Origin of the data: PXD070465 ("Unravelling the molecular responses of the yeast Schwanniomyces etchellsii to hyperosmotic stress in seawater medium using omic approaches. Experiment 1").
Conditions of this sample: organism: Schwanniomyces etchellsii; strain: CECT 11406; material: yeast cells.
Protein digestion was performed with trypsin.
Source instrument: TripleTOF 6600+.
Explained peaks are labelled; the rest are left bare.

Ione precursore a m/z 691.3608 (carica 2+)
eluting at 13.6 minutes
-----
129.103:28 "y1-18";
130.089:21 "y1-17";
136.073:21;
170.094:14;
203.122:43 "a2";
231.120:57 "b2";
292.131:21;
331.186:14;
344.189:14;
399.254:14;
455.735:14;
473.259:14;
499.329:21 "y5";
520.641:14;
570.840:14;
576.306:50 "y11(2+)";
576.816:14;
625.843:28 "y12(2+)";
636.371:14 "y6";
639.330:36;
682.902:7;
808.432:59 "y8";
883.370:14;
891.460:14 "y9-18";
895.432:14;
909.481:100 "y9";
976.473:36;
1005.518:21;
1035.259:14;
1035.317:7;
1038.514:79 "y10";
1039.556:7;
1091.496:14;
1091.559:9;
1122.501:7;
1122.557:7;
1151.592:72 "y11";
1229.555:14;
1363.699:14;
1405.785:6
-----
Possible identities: {"MVLETGDHPAALK": 0.99}
PTMs: none; Molecular formula: C60H100N16O19S; Monoisotopic mass: 1380.7071 Da; Precursor error: -0.1 ppm; Matched intensity: 60%; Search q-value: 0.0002; Measured neutral mass: 1380.707 Da